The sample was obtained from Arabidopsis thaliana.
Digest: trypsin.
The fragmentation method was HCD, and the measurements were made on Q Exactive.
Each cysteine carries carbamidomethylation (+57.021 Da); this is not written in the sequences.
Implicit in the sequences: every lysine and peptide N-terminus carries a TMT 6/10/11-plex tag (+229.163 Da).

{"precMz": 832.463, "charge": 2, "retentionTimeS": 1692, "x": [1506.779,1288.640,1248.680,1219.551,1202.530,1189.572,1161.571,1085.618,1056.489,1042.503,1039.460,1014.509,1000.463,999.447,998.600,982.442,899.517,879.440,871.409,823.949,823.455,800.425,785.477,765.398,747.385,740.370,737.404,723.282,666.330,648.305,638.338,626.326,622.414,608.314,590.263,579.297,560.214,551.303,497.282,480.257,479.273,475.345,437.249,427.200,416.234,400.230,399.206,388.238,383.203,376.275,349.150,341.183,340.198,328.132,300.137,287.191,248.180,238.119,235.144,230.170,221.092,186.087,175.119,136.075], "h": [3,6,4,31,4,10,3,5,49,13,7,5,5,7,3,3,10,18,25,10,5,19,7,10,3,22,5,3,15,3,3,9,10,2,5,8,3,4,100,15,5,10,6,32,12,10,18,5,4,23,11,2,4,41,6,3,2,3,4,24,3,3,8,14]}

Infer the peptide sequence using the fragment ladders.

The precursor, m/z 832.463 with charge state 2+, has neutral mass 1662.911 Da.

y ladder (C-terminus first), start = water + proton (19.018):
y1 376.275: +357.257 = K(+229.16)
y2 475.345: +99.070 = V
y3 622.414: +147.069 = F
y4 785.477: +163.063 = Y
y5 899.517: +114.040 = N
y7 1085.618: +186.101 = possibly S + V
y8 1248.680: +163.062 = Y
From the last y ion to the whole peptide (MH+): 415.24 = possibly W, or A + D, or E + G, after taking off the terminal +229.16

b ions in order from the N-terminus, measured from a proton (1.007):
b1 287.191: +286.184 = G with the terminal +229.16
b2 416.234: +129.043 = E
b3 579.297: +163.063 = Y
b4 666.330: +87.033 = S
b5 765.398: +99.068 = V
b6 879.440: +114.042 = N
b7 1042.503: +163.063 = Y
b8 1189.572: +147.069 = F
b9 1288.640: +99.068 = V
From the last b ion to the whole peptide (MH+ - H2O): 357.27 = K(+229.16)

GEYSVNYFVK is the matched peptide, and its calculated mass is 1662.902 Da.

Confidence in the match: 0.90
Fragment ions: 136.08 immonium Y, 230.17 tag ion, 287.19 b1, 376.28 y1, 388.24 a2, 416.23 b2, 475.35 y2, 551.30 a3, 579.30 b3, 622.41 y3, 638.34 a4, 666.33 b4, 737.40 a5, 747.39 b5-H2O, 765.40 b5, 785.48 y4, 823.46 p-H2O++, 823.95 p-NH3++, 879.44 b6, 899.52 y5, 1014.51 a7, 1042.50 b7, 1085.62 y7, 1161.57 a8, 1189.57 b8, 1248.68 y8, 1288.64 b9